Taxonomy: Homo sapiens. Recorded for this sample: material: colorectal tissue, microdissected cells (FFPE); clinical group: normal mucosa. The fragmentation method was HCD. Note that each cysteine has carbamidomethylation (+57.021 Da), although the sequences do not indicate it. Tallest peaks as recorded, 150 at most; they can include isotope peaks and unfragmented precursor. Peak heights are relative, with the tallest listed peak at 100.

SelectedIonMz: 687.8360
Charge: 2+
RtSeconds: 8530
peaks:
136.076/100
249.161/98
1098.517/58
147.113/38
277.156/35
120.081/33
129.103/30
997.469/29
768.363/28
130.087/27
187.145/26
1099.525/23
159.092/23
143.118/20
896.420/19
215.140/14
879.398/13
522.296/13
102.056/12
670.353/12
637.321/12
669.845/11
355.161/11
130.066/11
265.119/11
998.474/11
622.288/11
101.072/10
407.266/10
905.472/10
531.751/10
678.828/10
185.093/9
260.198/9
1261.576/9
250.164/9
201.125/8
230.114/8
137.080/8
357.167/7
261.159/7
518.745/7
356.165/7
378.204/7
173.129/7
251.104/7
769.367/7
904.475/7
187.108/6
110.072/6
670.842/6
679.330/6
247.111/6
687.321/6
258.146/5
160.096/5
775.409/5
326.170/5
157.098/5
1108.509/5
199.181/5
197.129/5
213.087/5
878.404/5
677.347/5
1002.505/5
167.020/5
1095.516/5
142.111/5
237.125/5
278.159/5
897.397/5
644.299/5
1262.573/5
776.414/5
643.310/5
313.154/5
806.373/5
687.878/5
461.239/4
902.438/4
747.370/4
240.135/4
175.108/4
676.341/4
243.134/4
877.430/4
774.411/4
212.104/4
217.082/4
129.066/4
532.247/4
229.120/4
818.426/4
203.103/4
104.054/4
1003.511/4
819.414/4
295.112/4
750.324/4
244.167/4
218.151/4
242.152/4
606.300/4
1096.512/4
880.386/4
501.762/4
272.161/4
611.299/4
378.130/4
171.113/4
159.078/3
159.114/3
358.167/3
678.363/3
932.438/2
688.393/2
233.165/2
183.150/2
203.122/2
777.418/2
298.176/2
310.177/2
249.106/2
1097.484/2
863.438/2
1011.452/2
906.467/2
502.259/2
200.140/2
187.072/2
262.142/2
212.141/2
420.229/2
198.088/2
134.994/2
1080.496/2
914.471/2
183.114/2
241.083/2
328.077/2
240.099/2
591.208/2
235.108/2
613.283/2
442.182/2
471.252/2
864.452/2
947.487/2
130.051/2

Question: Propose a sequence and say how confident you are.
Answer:
#1 IYTTQMDDFLK	high

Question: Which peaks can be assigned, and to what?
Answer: 136.076 [imm(Y)] | 249.161 [a2] | 1098.517 [y9] | 147.113 [y1] | 277.156 [b2] | 120.081 [imm(F)] | 129.103 [y1-H2O] | 997.469 [y8] | 768.363 [y6] | 130.087 [y1-NH3] | 1099.525 [y9+i] | 896.420 [y7] | 879.398 [y7-NH3] | 522.296 [y4] | 637.321 [y5] | 265.119 [int(YT)] | 998.474 [y8+i] | 622.288 [y10-H2O^2] | 101.072 [imm(Q)] | 407.266 [y3] | 678.828 [parent-H2O^2] | 185.093 [int(TT-H2O)] | 260.198 [y2] | 1261.576 [y10] | 250.164 [a2+i] | 230.114 [int(TQ)] | 137.080 [imm(Y)+i] | 261.159 [int(FL)] | 378.204 [b3] | 769.367 [y6+i] | 679.330 [parent-H2O^2+i] | 878.404 [y7-H2O] | 237.125 [int(YT-CO)] | 278.159 [b2+i] | 1262.573 [y10+i] | 461.239 [b4-H2O] | 175.108 [int(TT-CO)] | 212.104 [int(TQ-H2O)] | 203.103 [int(TT)] | 104.054 [imm(M)] | 378.130 [int(DDF)] | 233.165 [int(FL-CO)] | 1080.496 [y9-H2O]

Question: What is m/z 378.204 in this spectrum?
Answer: m/z 378.204 corresponds to b3, i.e. the first 3 residues (IYT), charge 1+.

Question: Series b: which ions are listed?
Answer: b2 and b3.